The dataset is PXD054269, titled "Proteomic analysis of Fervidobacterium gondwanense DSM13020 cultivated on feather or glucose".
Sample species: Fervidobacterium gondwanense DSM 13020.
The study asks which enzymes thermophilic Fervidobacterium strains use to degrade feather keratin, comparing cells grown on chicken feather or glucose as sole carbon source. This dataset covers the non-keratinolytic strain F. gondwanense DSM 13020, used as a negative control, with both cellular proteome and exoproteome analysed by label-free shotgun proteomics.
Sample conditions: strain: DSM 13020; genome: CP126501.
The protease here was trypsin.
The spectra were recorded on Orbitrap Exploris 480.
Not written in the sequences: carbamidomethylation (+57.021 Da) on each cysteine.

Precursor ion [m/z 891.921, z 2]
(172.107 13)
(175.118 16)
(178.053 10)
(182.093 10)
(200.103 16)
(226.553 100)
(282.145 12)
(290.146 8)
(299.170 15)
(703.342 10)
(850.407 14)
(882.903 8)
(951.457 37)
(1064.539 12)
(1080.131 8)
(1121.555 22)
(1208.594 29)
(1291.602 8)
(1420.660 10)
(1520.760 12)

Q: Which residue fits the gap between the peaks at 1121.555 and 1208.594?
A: Gap 87.039: serine (S), residue mass 87.032.

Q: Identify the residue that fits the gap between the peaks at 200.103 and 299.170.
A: Spacing 99.067 -> valine (V), residue mass 99.068.

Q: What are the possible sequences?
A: QAVEM[Oxidation]SGLTFNGIEDR
Confidence: 0.99

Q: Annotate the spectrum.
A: 175.118 [y1], 290.146 [y2], 703.342 [y6], 850.407 [y7], 951.457 [y8], 1064.539 [y9], 1121.555 [y10], 1208.594 [y11], 200.103 [b2], 299.170 [b3], 182.093 [b2-H2O], 282.145 [b3-NH3], 172.107 [a2]